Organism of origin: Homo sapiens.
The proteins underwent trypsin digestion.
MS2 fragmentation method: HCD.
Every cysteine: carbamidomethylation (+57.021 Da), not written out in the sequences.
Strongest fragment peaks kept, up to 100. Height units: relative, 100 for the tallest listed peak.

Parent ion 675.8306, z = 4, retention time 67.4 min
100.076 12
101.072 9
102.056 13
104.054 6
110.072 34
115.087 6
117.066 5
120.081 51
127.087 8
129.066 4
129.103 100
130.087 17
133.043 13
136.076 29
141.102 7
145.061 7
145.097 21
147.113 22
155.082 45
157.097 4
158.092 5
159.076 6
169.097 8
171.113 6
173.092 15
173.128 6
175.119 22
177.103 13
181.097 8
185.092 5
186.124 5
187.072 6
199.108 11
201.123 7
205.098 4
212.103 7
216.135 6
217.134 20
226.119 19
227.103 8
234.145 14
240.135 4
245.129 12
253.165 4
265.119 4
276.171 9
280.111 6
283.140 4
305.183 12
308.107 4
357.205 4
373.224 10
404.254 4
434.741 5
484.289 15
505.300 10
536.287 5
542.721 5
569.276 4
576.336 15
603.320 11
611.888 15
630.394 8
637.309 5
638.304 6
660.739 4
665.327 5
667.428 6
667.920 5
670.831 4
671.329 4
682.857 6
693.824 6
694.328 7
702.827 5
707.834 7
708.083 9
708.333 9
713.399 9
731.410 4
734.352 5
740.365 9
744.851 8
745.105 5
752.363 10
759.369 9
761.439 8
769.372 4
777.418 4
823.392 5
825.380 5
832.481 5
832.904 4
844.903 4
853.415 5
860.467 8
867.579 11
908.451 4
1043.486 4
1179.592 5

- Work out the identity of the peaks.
  y1 (147.113); y2 (234.145); y3 (305.183); y4 (404.254); y5 (505.300); y6 (576.336); y7 (713.399); y7²⁺ (357.205); y8 (860.467); y11 (1179.592); y13²⁺ (682.857); y14²⁺ (740.365); y16²⁺ (853.415); y16³⁺ (569.276); b2 (173.092); b8 (908.451); y1-H2O (129.103); y1-NH3 (130.087); y16-NH3²⁺ (844.903); b2-H2O (155.082); b3-H2O (226.119); b14-H2O²⁺ (752.363); a2 (145.097); a3 (216.135); parent-H2O⁴⁺ (671.329); internal PFK (373.224); internal PFKY (536.287); internal PFKYE (665.327); imm(E) (102.056); imm(M) (104.054); imm(H) (110.072); imm(F) (120.081); imm(Y) (136.076)

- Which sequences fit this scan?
  ATAPFKYESPEN(deam)GKSTMFHATVASK
Probability: 0.99

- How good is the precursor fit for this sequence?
  Theoretical m/z 675.8298; mass error +1.2 ppm.